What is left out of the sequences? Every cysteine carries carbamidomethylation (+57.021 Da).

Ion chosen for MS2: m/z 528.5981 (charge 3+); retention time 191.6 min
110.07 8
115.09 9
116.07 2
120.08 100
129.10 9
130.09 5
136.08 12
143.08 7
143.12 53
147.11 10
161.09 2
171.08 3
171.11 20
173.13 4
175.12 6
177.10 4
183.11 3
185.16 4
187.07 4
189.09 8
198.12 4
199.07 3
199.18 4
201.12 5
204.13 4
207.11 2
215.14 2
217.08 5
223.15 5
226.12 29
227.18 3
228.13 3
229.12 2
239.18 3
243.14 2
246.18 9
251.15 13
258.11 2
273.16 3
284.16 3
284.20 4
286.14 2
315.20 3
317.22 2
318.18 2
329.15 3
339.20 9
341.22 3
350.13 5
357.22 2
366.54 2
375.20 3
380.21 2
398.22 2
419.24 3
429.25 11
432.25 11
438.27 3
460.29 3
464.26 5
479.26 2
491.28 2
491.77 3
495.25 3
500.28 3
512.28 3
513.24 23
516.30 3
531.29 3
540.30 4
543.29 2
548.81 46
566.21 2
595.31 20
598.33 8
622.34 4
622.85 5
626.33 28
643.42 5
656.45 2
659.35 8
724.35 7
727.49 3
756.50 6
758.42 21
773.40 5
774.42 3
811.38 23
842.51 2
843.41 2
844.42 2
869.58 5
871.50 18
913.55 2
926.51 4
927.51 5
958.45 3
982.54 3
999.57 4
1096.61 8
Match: HLFDLFSEYGEVK [0.99]
Modified residues: none | Molecular formula: C75H106N16O22 | Theoretical neutral mass: 1582.7668 Da | Error: +3.6 ppm | Explained intensity: 41% | Backbone bonds with an ion: 10 of 12 | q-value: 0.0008 | Cleavage: one end was not made by the enzyme | Order taken from the database: H1-L2, G10-E11
Peak assignments: immonium H at 110.07, immonium F at 120.08, y1-H2O+ at 129.10, y1-NH3+ at 130.09, immonium Y at 136.08, y1+ at 147.11, a2+ at 223.15, y2+ at 246.18, b2+ at 251.15, internal-GEV at 286.14, internal-EYG at 350.13, y3-H2O+ at 357.22, b3-H2O+ at 380.21, b3+ at 398.22, y4+ at 432.25, b4+ at 513.24, y5+ at 595.31, a5+ at 598.33, b5+ at 626.33, y6+ at 724.35, b6+ at 773.40, y7+ at 811.38, y8+ at 958.45

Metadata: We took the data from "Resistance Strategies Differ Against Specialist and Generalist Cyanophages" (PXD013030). Recorded for this sample: organism: Synechococcus; treatment: cyanophage infection. The proteins underwent trypsin digestion. MS instrument: Q Exactive | fragmentation: HCD.